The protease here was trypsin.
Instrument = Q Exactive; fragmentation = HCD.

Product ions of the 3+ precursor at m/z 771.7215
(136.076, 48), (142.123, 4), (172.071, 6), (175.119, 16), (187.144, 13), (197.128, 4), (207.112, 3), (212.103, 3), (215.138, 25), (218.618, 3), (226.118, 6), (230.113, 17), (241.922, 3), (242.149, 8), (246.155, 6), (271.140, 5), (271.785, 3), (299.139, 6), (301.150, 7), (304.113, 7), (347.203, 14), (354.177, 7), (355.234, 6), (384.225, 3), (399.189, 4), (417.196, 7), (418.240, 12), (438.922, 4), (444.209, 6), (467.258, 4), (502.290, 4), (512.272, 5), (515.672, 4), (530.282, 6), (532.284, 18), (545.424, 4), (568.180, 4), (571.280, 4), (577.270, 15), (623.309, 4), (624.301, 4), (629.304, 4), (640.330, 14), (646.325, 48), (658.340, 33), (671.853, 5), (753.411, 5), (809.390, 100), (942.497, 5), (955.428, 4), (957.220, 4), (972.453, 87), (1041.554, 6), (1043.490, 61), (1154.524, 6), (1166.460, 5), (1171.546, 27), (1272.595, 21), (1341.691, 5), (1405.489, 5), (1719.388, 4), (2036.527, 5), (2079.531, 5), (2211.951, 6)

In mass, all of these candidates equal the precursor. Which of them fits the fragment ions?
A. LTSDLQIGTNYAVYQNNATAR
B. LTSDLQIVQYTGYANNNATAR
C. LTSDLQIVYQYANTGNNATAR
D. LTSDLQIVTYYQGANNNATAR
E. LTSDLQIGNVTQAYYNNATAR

E

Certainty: high, 99%
Matched peaks: immonium Y = 136.076, internal GN = 172.071, y1 = 175.119, a2 = 187.144, b2-H2O = 197.128, internal TQ-H2O = 212.103, b2 = 215.138, internal TQ = 230.113, internal LQ = 242.149, y2 = 246.155, internal GNV = 271.140, internal TQA = 301.150, internal TSD = 304.113, y3 = 347.203, internal LQI = 355.234, internal IGNV = 384.225, b4-H2O = 399.189, b4 = 417.196, y4 = 418.240, internal SDLQ = 444.209, a5 = 502.290, b5-H2O = 512.272, b5 = 530.282, y5 = 532.284, y10-H2O 2+ = 577.270, y6-NH3 = 629.304, b6-H2O = 640.330, y6 = 646.325, b6 = 658.340, b7-H2O = 753.411, y7 = 809.390, y8-NH3 = 955.428, y8 = 972.453, b10 = 1041.554, y9 = 1043.490, y10-NH3 = 1154.524, y10 = 1171.546, y11 = 1272.595, b13 = 1341.691